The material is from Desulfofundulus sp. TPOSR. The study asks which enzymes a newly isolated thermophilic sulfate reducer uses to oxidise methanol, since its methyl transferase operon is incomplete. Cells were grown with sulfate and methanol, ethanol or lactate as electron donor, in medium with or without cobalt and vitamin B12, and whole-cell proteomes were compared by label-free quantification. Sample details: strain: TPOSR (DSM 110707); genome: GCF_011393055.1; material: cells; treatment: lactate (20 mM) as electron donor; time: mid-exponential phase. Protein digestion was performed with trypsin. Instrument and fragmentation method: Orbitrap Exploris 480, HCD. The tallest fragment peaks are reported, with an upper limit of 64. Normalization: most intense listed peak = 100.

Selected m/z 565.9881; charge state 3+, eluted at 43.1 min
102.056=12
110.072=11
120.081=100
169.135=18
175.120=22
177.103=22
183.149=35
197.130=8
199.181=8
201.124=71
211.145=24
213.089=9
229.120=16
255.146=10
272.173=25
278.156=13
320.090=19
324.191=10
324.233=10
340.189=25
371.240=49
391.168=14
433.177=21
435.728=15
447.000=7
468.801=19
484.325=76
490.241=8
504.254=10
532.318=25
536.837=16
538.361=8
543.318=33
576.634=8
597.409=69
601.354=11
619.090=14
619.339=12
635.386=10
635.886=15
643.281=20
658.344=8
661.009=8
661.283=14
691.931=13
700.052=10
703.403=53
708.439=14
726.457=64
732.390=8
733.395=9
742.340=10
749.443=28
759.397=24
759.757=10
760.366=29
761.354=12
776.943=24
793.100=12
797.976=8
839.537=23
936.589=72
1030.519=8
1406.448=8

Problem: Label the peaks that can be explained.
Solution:
102.056  a_1
169.135  internal VP-CO
175.120  y_1
183.149  internal PL-CO
197.130  internal VP
201.124  a_2
211.145  internal PL
229.120  b_2
255.146  y_2-NH3
272.173  y_2
320.090  internal GM(+15.99)D
324.191  b_3-H2O
340.189  internal PLE
371.240  y_3
433.177  internal LGM(+15.99)D
468.801  y_8(2+)
484.325  y_4
597.409  y_5
643.281  b_6-H2O
661.283  b_6
708.439  y_6-H2O
726.457  y_6
742.340  b_7-H2O
760.366  b_7
839.537  y_7
936.589  y_8

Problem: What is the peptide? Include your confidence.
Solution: EVLGM(+15.99)DVPLELIVPR 99%

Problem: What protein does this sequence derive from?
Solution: DRTGG domain-containing protein (SAMN02745219_01242, A0A1M6EMC6, Desulfofundulus thermosubterraneus), residues 57 to 71.

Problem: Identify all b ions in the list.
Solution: b2, b6 and b7.

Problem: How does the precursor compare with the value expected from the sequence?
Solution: From the calculated m/z, 565.9832, an error of +8.7 ppm follows.

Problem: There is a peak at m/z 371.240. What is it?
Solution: m/z 371.240 represents y_3, namely the last 3 residues (VPR), charge 1+.